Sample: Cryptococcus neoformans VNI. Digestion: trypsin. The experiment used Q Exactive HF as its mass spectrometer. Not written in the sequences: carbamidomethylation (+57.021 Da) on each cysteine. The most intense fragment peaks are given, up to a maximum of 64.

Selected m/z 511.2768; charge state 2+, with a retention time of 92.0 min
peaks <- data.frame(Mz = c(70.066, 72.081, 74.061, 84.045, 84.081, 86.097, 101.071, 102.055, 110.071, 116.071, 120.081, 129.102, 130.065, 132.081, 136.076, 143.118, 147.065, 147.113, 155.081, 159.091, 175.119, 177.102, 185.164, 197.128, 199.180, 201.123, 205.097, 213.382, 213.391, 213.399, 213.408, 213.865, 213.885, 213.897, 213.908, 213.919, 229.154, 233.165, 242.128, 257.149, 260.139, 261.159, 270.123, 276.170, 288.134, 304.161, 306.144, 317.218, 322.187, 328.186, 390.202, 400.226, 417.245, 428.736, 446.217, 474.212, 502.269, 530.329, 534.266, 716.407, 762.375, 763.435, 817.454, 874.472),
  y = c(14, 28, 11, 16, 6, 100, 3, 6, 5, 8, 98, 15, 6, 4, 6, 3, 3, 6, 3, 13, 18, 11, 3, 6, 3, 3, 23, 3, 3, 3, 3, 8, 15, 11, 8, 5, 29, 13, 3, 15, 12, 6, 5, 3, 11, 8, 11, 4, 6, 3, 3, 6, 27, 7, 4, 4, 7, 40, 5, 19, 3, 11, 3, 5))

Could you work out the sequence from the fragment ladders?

The precursor ion at m/z 511.2768 carries charge 2+, so its neutral mass is 1020.539 Da.

y series (read from the C-terminus; start 19.018, water plus a proton):
y1 175.119: +156.101 = R
y2 304.161: +129.042 = E
y3 417.245: +113.084 = L/I
y4 530.329: +113.084 = L/I
y5 716.407: +186.078 = W
y6 817.454: +101.047 = T
y7 874.472: +57.018 = G
Difference between MH+ and the last y ion: 147.07 = F

b series from the N-terminal end, starting value H+ (1.007):
b2 205.097: +204.090 = a gap consistent with F + G
b3 306.144: +101.047 = T

The peptide in the match is FGTWLLER, at 1020.539 Da by calculation. The steps do not tell L from I, so the letters chosen there are not shown by the ladders.

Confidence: 0.99
What each peak is: y1 (175.119), y2 (304.161), y3 (417.245), y4 (530.329), y5 (716.407), y6 (817.454), y7 (874.472), b2 (205.097), b3 (306.144), y7-H2O^2+ (428.736), b3-H2O (288.134), b4-H2O (474.212), a2 (177.102), precursor-H2O^2+ (502.269), imm T (74.061), imm E-H2O (84.045), imm L/I (86.097), imm E (102.055), imm F (120.081), imm W (159.091)